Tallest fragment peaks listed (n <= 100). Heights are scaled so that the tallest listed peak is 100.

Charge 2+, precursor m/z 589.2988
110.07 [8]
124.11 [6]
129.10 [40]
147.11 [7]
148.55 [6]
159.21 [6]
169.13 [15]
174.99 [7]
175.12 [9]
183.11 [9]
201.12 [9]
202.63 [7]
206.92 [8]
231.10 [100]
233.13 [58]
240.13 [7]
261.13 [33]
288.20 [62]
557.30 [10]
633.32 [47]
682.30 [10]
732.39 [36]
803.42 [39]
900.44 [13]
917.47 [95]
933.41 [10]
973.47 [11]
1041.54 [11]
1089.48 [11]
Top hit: M[Oxidation]LNAVTEDLR
Estimated confidence: confident
Modifications: oxidation on M1
Formula: C48H84N14O18S
Precursor mass error: +1.8 ppm
Protein match: Scavenger receptor class A member 5 (SCARA5, Q6ZMJ2)
Observed mass: 1176.583 Da
Order not fixed by the main ion series: M1-L2, T6-D8
Ions assigned: internal TE at 231.10, y8+ at 917.47, y2+ at 288.20, a2+ at 233.13, y5+ at 633.32, y7+ at 803.42, y6+ at 732.39, b2+ at 261.13, y8-NH3+ at 900.44, p-CH4SO++ at 557.30, y1+ at 175.12, internal VT at 201.12, internal VT-H2O at 183.11

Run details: In terms of species, the sample is from Homo sapiens. Fragmentation | HCD.